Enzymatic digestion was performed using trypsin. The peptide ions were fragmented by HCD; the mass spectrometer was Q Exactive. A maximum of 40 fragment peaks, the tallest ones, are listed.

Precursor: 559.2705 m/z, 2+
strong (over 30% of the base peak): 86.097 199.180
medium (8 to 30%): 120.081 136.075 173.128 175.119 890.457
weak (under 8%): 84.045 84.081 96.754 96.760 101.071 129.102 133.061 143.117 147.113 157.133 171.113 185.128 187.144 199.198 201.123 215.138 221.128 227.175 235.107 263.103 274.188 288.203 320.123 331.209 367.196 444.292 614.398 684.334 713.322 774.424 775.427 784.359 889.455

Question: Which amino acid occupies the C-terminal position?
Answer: Arginine, R.

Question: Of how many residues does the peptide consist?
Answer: Length: 9 residues.

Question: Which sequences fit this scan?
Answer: IGYAFDEFR
Confidence: 99%
Competing matches: none in contention

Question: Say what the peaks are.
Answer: immonium E-H2O 84.045, immonium L/I 86.097, immonium F 120.081, immonium Y 136.075, a2 143.117, b2 171.113, y1 175.119, internal-YA 235.107, internal-FD 263.103, y5 713.322, y6 784.359

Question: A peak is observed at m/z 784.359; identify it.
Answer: The m/z 784.359 peak is y6, meaning the last 6 residues (AFDEFR), charge 1+.

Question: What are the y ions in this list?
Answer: y1, y5 and y6.